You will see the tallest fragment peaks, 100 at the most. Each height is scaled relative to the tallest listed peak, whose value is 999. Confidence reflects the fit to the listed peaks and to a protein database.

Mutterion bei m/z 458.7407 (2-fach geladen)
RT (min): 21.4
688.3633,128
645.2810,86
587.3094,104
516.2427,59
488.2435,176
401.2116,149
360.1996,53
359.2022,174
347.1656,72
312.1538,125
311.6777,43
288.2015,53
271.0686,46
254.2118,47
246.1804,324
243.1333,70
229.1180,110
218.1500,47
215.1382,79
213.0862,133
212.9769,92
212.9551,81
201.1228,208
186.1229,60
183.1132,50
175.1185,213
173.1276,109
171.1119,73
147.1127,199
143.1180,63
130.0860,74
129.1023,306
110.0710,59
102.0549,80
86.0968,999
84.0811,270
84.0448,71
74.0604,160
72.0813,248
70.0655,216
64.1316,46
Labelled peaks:
- 175.12: y1 +R
- 359.20: y3 +PS
- 488.24: y4 +E
- 587.31: y5 +V
- 688.36: y6 +T
- 229.12: b2 +LD
- 312.15: b3-H2O
- 201.12: a2
- 70.07: imm(P)
- 72.08: imm(V)
- 74.06: imm(T)
- 84.04: imm(E-H2O)
- 86.10: imm(L/I)
- 102.05: imm(E)
Possible sequences:
1. LDTVEPSR [0.99]
Formula: C38H65N11O15 | Explained intensity: 52% | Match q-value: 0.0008 | Protein: Fibrocystin (PKHD1, E1BK86) | Position in protein: 1007-1014 | Species: Bos taurus

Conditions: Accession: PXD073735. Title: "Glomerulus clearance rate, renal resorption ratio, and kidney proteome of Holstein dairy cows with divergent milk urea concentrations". The sample analysed here came from Bos taurus. Recorded for this sample: strain: German Holstein; material: kidney cortex and medulla; medium: total mixed ration, 15% crude protein. Digestion of the proteins employed trypsin. Spectra from Q Exactive HF.